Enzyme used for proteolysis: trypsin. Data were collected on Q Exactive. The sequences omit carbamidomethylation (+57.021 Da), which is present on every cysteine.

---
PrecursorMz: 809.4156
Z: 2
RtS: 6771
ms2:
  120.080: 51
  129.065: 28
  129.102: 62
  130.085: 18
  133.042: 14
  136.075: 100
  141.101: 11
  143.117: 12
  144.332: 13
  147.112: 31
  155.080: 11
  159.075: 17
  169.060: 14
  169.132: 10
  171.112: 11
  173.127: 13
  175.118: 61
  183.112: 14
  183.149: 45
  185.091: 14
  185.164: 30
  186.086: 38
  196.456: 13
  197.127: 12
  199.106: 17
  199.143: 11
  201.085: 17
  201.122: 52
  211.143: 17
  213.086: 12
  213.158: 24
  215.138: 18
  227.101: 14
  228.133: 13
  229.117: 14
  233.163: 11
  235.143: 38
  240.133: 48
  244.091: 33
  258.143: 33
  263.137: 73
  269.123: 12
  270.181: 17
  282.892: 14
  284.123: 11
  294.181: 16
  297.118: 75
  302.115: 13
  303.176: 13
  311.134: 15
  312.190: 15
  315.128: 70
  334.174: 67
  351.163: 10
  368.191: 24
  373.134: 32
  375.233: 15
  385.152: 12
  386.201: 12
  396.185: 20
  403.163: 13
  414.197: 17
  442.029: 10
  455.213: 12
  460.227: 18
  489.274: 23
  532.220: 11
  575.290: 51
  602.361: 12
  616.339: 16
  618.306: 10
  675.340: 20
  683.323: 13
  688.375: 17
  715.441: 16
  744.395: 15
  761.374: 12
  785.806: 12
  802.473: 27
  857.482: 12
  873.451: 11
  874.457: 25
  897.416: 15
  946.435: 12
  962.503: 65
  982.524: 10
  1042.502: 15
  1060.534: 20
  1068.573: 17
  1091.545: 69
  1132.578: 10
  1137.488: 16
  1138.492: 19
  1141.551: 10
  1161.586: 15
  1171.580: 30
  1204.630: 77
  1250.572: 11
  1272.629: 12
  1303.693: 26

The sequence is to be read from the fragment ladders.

The precursor has m/z 809.4156 and charge 2+, which gives a neutral mass of 1616.817 Da.

y series read C-terminus first; origin at water plus a proton (19.018):
y1 175.118: +156.100 = R
y3 375.233: +200.115 = possibly L/I + S, or T + V
y4 489.274: +114.041 = N
y5 602.361: +113.087 = L/I
y6 715.441: +113.080 = L/I
y7 802.473: +87.032 = S
y8 962.503: +160.030 = C(+57.02)
y9 1091.545: +129.042 = E
y10 1204.630: +113.085 = L/I
y11 1303.693: +99.063 = V
Step from the final y ion to the whole peptide (MH+): 314.13 = possibly Q + W

b series, read from the N-terminus, starting from a proton (1.007):
b ion 315.128: +314.121 = possibly Q + W
b ion 414.197: +99.069 = V

That gives [314.121]VLECSLLN[200.115]R; these steps do not settle the rest. Each L may be isoleucine.

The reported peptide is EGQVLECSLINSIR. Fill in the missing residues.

EGQ accounts for the 314.121 gap (calc. 314.123).
SI accounts for the 200.115 gap (calc. 200.116).
Its calculated mass is 1616.819 Da, and the precursor gives 1616.817.

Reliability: 99%
Peak labels: 175.12 = y1; 375.23 = y3; 489.27 = y4; 602.36 = y5; 715.44 = y6; 802.47 = y7; 962.50 = y8; 1091.55 = y9; 1204.63 = y10; 1303.69 = y11; 315.13 = b3; 414.20 = b4; 169.06 = b2-H2O; 297.12 = b3-H2O; 396.19 = b4-H2O; 159.08 = a2; 386.20 = a4; 385.15 = int. LEC-H2O; 403.16 = int. LEC; 133.04 = Imm-C(cam)
Probable co-eluting peptide: EAQETWLEEQLSR, charge 2, m/z 809.89; its peaks: 201.09 = b2; 761.37 = y6; 874.46 = y7; 1060.53 = y8; 1161.59 = y9